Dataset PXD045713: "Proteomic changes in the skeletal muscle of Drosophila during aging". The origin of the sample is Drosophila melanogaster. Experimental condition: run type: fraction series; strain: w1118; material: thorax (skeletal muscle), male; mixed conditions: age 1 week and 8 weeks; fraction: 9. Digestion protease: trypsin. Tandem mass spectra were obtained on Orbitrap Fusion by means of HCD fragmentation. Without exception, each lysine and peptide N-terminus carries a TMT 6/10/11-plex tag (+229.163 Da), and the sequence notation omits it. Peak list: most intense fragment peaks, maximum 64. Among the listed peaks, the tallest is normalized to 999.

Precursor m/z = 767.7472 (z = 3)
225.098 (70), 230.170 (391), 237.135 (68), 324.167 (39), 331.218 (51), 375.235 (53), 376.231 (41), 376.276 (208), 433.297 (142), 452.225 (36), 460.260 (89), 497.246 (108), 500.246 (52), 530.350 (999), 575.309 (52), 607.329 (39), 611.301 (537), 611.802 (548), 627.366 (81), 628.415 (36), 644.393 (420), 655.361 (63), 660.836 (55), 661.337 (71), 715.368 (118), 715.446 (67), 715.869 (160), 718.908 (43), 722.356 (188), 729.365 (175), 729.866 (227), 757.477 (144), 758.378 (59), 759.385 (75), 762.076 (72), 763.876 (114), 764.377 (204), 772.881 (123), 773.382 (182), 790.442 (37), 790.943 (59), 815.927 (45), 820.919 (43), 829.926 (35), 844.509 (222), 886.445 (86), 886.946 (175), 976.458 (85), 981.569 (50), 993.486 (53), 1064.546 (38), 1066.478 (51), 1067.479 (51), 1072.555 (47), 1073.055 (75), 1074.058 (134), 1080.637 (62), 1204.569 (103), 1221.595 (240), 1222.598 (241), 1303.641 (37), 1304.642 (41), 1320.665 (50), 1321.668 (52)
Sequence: TEFDRDIDVHSINPGK
How sure: confident, 99%
Runners-up: none in contention
PTMs: only the fixed ones | Calculated monoisotopic mass: 2300.2167 Da | Mass error: +1.4 ppm | Matched intensity: 85% | Bond coverage: 13 of 15 | Measured neutral mass: 2300.220 Da
Peak annotations: 225.098 = internal HS, 230.170 = whole tag, 237.135 = internal VH, 324.167 = internal VHS, 331.218 = b1+, 376.276 = y1+, 433.297 = y2+, 452.225 = internal HSIN, 460.260 = b2+, 497.246 = b6++, 500.246 = internal DRDI, 530.350 = y3+, 607.329 = b3+, 611.301 = b8++, 611.802 = b8++ 13C, 627.366 = y4-NH3+, 644.393 = y4+, 660.836 = b9++, 661.337 = b9++ 13C, 722.356 = b4+, 729.365 = b10++, 729.866 = b10++ 13C, 757.477 = y5+, 762.076 = precursor-NH3+++, 763.876 = b11-H2O++, 764.377 = b11-H2O++ 13C, 772.881 = b11++, 773.382 = b11++ 13C, 790.442 = y12++, 790.943 = y12++ 13C, 844.509 = y6+, 886.445 = b13++, 886.946 = b13++ 13C, 976.458 = b6-NH3+, 981.569 = y7+, 993.486 = b6+, 1080.637 = y8+, 1204.569 = b8-NH3+, 1221.595 = b8+, 1222.598 = b8+ 13C, 1303.641 = b9-NH3+, 1304.642 = b9-NH3+ 13C, 1320.665 = b9+, 1321.668 = b9+ 13C